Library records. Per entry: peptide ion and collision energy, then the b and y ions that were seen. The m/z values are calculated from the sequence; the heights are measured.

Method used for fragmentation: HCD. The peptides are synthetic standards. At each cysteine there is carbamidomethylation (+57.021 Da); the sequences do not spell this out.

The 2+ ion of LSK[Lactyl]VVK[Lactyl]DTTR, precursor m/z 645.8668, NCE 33
<pre>
175.119		10 y1
201.123		6 b2
276.167		4 y2
300.192		7 b5(2+)
377.214		15 y3
396.217		3 y6(2+)
401.239		17 b3
445.751		1 y7(2+)
492.241		19 y4
500.308		5 b4
545.809		4 y8(2+)
599.376		1 b5
692.357		42 y5
791.426		100 y6
890.494		82 y7
1090.610		19 y8
1177.642		16 y9
</pre>

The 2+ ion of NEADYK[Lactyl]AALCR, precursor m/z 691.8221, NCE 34
<pre>
175.119		38 y1
244.093		100 b2
315.130		33 b3
430.157		19 b4
590.308		4 y5
593.220		3 b5
</pre>

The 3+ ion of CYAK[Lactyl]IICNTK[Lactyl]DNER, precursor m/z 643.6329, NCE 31
<pre>
175.119		100 y1
304.162		14 y2
417.701		1 y6(2+)
418.204		10 y3
533.231		23 y4
698.834		5 b10(2+)
708.339		2 b5
733.348		26 y5
834.395		16 y6
884.930		1 y13(2+)
948.438		10 y7
1095.496		2 b8
</pre>

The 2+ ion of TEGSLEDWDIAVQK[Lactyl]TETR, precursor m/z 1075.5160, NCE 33
<pre>
175.119		12 y1
231.098		24 b2
276.167		23 y2
288.119		10 b3
375.151		11 b4
405.209		10 y3
488.235		5 b5
506.257		21 y4
617.278		4 b6
706.373		22 y5
732.305		7 b7
834.432		46 y6
918.384		2 b8
933.500		45 y7
1004.537		100 y8
1033.411		6 b9
1117.621		50 y9
1146.495		2 b10
1232.648		61 y10
1418.727		41 y11
1533.754		37 y12
1644.775		3 b14
1662.797		22 y13
1775.881		6 y14
1919.935		3 y16
</pre>